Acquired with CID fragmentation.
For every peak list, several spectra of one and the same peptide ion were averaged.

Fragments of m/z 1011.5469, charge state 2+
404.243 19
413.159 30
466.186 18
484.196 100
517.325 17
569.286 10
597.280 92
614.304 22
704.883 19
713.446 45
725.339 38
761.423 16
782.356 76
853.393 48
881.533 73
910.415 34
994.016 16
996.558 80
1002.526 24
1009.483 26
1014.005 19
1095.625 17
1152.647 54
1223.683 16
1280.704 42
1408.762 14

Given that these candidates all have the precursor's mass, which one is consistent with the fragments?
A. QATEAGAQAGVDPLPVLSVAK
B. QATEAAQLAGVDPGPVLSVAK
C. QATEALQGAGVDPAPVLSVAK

Candidate C: QATEALQGAGVDPAPVLSVAK. Matched b and y ion counts: 4 for A, 4 for B and 13 for C.

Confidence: 0.99
Matched peaks: 484.196 b5-NH3, 597.280 b6-NH3, 996.558 y10, 782.356 b8-NH3, 881.533 y9, 1152.647 y12, 853.393 b9-NH3, 713.446 y7, 1280.704 y14, 725.339 b7-NH3, 910.415 b10-NH3, 413.159 b4-NH3, 1009.483 b11-NH3, 1002.526 p-H2O++, 614.304 b6, 704.883 y15++, 404.243 y4, 1095.625 y11, 517.325 y5, 761.423 y16++, 1223.683 y13, 1408.762 y15